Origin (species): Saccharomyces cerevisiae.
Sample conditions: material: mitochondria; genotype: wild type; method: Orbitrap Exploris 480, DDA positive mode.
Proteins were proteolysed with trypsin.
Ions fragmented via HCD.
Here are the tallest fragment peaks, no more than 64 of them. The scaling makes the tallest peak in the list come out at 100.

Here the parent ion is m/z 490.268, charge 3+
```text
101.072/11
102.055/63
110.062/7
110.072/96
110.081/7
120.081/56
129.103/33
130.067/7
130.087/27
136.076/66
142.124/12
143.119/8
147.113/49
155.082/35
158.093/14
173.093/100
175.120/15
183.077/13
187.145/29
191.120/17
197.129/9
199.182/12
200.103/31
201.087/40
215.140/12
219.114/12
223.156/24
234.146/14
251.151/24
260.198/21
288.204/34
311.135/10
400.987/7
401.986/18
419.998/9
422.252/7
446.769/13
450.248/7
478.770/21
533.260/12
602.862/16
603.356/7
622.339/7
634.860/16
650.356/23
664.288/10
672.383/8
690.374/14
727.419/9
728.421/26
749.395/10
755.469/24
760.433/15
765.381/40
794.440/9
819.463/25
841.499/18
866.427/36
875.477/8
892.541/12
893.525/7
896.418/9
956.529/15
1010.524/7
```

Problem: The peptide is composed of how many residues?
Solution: Length: 13 residues.

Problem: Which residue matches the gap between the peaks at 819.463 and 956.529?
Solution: They sit 137.066 apart, and that matches histidine (H) (residue mass 137.059).

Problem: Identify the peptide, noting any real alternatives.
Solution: {"AEAQLHGEIM[Oxidation]LIK": "99%"}

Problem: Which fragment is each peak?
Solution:
101.072 Imm-Q
102.055 Imm-E
110.072 Imm-H
129.103 y1-H2O
130.087 y1-NH3
147.113 y1
173.093 a2
183.077 b2-H2O
187.145 y3++
201.087 b2
260.198 y2
446.769 y8-CH4SO++
450.248 int. AQLH
478.770 y8++
602.862 y11-CH4SO++
634.860 y11++
690.374 y12-H2O++
755.469 y7-CH4SO
819.463 y7
956.529 y8

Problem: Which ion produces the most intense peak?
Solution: The peak at m/z 173.093 is assigned to a2, which represents the first 2 residues (AE), charge 1+, minus CO.